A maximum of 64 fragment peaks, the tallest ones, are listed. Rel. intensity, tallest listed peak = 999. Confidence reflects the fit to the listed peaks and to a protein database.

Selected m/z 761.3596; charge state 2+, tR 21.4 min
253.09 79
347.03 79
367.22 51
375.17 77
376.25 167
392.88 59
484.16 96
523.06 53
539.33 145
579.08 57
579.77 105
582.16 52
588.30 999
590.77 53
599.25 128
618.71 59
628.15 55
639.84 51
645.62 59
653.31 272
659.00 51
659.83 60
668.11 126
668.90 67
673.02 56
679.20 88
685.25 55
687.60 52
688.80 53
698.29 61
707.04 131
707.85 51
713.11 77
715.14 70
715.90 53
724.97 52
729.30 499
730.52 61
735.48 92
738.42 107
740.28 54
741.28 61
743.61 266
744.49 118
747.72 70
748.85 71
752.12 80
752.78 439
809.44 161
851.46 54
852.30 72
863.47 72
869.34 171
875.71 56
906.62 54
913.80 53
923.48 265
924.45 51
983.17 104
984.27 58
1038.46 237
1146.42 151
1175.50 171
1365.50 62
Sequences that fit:
  WC(cam)HDNGVNYK(tmt) (confidence 99%)
Modifications: carbamidomethylation on C2 and a TMT 6/10/11-plex tag on K10; Precursor mass error: +0.9 ppm; Intensity explained: 52%; Protein: Fibronectin (FN1, P02751); Residues: 2341-2350; Measured neutral mass: 1520.705 Da
Ions assigned: y8++ (588.30), precursor-H2O++ (752.78), y3 (653.31), y6 (923.48), y7 (1038.46), y8 (1175.50), b7 (869.34), y1 (376.25), y5 (809.44), b9 (1146.42), y2 (539.33), b4 (599.25), b3 (484.16), y4-NH3 (735.48), b2 (347.03), b5 (713.11), b7-NH3 (852.30), a5 (685.25), b4-NH3 (582.16), y6 13C (924.45)

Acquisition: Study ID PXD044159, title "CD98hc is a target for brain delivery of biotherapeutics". Organism(s): Homo sapiens. The digest was prepared with trypsin. The instrument was Orbitrap Fusion, and the fragmentation method was CID. MS2 resolution: low (0.5 m/z tolerance).